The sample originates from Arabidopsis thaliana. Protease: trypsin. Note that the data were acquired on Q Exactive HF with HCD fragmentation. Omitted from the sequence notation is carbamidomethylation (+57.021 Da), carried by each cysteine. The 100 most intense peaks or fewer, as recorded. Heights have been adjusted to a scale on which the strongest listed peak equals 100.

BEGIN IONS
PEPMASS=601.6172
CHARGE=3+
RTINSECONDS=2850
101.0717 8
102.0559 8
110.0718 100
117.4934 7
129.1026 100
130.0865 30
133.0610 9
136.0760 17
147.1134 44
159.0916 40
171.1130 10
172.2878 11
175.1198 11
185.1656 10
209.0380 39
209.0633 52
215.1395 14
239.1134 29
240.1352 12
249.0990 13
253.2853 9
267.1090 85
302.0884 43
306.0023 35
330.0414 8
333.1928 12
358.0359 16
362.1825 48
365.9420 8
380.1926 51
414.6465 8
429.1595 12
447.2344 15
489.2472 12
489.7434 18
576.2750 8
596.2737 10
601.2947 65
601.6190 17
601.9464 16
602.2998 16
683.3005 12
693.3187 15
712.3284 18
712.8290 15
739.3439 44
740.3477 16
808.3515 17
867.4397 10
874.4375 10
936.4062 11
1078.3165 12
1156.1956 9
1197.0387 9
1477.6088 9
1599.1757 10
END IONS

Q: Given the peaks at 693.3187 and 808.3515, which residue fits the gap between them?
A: For a gap of 115.0328, the match is aspartate (D), with residue mass 115.0269.

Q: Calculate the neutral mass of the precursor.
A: 1801.830 Da; that is (m/z − 1.00728) times 3.

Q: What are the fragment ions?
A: y1 +K = 147.1134; y2 +W = 333.1928; y3 +N = 447.2344; y4 +E = 576.2750; y5 +Y = 739.3439; y6 +K = 867.4397; y11 2+ = 712.3284; b2 +HE = 267.1090; b3 +L = 380.1926; b6 +PTD = 693.3187; b7 +D = 808.3515; b8 +Q = 936.4062; y1-H2O = 129.1026; y1-NH3 = 130.0865; y7-H2O 2+ = 489.2472; y7-NH3 2+ = 489.7434; b2-H2O = 249.0990; b3-H2O = 362.1825; a2 = 239.1134; parent 3+ = 601.6190; PTDD internal = 429.1595; imm Q = 101.0717; imm E = 102.0559; imm H = 110.0718; imm Y = 136.0760; imm W = 159.0916; y11 2+ 13C = 712.8290; y5 13C = 740.3477

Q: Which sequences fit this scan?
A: HELPTDDQKYENWK (confidence 99%)

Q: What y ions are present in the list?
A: y1, y2, y3, y4, y5, y6 and y11.

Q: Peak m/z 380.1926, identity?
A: For m/z 380.1926, the assignment is b3: the first 3 residues (HEL), charge 1+.